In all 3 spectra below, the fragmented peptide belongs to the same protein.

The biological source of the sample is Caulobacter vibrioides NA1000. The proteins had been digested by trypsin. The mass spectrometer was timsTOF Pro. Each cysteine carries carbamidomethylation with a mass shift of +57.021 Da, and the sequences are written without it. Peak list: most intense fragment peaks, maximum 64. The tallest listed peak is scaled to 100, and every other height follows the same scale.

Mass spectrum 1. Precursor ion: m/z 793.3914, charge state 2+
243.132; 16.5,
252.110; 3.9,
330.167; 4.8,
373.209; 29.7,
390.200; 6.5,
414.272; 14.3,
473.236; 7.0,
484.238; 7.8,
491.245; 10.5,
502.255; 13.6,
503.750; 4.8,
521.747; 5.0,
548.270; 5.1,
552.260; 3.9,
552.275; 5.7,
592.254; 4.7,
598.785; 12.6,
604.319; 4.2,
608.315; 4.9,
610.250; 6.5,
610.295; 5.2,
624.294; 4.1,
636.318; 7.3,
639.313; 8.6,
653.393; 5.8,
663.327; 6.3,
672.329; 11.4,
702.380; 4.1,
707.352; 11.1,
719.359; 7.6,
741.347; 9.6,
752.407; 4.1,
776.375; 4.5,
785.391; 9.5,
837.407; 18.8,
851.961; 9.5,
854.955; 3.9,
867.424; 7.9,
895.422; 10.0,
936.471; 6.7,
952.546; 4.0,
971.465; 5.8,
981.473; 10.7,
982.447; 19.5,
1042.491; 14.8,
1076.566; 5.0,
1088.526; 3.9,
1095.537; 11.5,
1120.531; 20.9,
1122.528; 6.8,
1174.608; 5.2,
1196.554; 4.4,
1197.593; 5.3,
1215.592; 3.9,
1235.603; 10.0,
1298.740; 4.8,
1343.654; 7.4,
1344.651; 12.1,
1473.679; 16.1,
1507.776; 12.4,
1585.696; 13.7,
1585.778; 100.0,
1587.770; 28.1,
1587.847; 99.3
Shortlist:
1) IEFTLDDLHEPEK (0.99)
Assigned peaks:
373.209 y3
502.255 y4
639.313 y5
752.407 y6
867.424 y7
982.447 y8
1095.537 y9
548.270 y9(2+)
598.785 y10(2+)
1343.654 y11
672.329 y11(2+)
243.132 b2
390.200 b3
491.245 b4
719.359 b6
484.238 y4-H2O
663.327 y11-H2O(2+)
473.236 b4-H2O
1585.778 prec
1344.651 y11+i
Probably mixed in: SLEAEGHIPGELVFGVDEHNPK (3+, m/z 792.06): b3 330.167, b8 837.407, y9 1042.491, b11 1120.531

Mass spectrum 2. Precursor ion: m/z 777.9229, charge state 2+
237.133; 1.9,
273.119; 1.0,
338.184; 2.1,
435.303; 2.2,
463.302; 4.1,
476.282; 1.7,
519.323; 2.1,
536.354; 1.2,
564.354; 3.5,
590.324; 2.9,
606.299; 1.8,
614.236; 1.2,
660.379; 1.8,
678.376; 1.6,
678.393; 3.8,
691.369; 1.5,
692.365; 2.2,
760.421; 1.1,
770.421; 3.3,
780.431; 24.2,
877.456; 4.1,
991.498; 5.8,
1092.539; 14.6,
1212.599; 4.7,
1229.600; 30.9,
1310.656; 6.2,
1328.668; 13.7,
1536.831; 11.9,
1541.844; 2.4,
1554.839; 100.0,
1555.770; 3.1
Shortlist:
1) IIVHTNWTNTISR (0.99)
Assigned peaks:
476.282 y4
590.324 y5
691.369 y6
877.456 y7
991.498 y8
1092.539 y9
1229.600 y10
1328.668 y11
463.302 b4
564.354 b5
678.393 b6
606.299 y10-H2O(2+)
1310.656 y11-H2O
660.379 b6-H2O
536.354 a5
1554.839 prec
338.184 internal-VHT

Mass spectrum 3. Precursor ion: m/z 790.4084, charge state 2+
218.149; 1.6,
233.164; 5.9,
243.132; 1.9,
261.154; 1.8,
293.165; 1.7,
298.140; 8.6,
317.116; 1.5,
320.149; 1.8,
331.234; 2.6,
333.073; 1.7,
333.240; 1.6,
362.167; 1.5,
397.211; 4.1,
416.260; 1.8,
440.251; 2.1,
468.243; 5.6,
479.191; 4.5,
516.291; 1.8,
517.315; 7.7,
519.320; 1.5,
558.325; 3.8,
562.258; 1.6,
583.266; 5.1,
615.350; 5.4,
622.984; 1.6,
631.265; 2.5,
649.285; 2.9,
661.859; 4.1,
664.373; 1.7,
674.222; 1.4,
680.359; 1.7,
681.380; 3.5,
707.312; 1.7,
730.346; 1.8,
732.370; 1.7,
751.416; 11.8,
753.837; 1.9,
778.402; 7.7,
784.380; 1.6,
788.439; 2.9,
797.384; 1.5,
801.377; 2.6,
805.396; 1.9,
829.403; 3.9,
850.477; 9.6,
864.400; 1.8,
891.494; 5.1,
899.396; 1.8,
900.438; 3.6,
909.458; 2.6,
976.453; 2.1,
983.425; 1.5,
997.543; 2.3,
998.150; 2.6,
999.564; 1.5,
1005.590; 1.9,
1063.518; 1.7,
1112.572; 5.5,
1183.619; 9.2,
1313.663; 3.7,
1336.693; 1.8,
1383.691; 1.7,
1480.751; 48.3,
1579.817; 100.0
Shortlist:
1) VPAEADFVAYWIAK (0.99)
Assigned peaks:
218.149 y2
331.234 y3
517.315 y4
751.416 y6
850.477 y7
997.543 y8
1112.572 y9
1183.619 y10
1383.691 y12
1480.751 y13
397.211 b4
468.243 b5
583.266 b6
730.346 b7
829.403 b8
900.438 b9
1063.518 b10
732.370 y13-NH3(2+)
440.251 a5
1579.817 prec
298.140 internal-PAE

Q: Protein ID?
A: site-specific DNA-methyltransferase (adenine-specific) (CCNA_00869, A0A0H3C6H9).

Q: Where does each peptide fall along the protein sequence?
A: IIVHTNWTNTISR (110-122), IEFTLDDLHEPEK (124-136), VPAEADFVAYWIAK (553-566).

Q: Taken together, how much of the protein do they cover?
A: Residue count: 40 covered of 985 total (4%).